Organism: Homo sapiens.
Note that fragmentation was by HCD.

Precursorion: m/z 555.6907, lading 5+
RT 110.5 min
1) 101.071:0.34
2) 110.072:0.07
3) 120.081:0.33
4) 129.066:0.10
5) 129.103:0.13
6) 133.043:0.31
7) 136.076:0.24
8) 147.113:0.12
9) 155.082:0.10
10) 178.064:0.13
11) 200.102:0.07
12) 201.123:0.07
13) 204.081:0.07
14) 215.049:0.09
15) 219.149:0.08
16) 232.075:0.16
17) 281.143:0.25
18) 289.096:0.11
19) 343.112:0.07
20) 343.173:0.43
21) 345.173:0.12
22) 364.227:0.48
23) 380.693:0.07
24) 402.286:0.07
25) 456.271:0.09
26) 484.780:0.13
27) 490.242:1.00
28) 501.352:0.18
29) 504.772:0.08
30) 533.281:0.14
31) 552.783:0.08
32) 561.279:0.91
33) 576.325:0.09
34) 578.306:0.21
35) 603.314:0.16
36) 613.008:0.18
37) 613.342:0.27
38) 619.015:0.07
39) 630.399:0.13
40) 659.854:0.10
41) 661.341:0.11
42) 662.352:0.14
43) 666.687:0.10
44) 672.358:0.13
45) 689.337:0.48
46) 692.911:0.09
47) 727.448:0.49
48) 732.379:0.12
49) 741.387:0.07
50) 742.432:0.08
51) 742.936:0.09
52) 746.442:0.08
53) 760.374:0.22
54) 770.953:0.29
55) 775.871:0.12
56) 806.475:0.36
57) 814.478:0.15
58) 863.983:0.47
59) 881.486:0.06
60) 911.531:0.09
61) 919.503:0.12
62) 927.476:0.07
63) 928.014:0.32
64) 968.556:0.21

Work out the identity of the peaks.
147.113  y_1+ +K
402.286  y_3+ +VR
501.352  y_4+ +V
630.399  y_5+ +E
727.448  y_6+ +P
364.227  y_6++
814.478  y_7+ +S
911.531  y_8+ +P
456.271  y_8++
968.556  y_9+ +G
484.780  y_9++
692.911  y_12++ +RFI
742.432  y_13++ +V
770.953  y_14++ +G
806.475  y_15++ +A
863.983  y_16++ +D
576.325  y_16+++
928.014  y_17++ +Q
619.015  y_17+++
672.358  y_18+++ +C(+57.02)
343.173  b_3+ +RAD
490.242  b_4+ +F
561.279  b_5+ +A
281.143  b_5++
689.337  b_6+ +Q
345.173  b_6++
760.374  b_7+ +A
380.693  b_7++
129.103  y_1-H2O+
919.503  y_17-NH3++
533.281  a_5+
661.341  a_6+
732.379  a_7+
129.066  int. AG
155.082  int. GP
200.102  int. AQ
204.081  int. AC(+57.02)-CO
232.075  int. AC(+57.02)
289.096  int. C(+57.02)Q
101.071  imm Q
120.081  imm F
133.043  imm C(cam)
742.936  y_13++ isotope

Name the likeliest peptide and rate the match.
RADFAQAC(+57.02)QDAGVRFIGPSPEVVRK
Estimated probability: 0.99
Competing matches: none found

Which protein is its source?
Pyruvate carboxylase, mitochondrial (PC, P11498), residues 124 to 148.

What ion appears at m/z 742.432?
Assignment for m/z 742.432: y_13++, i.e. the last 13 residues (VRFIGPSPEVVRK), charge 2+.

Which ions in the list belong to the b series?
b3, b4, b5, b6 and b7.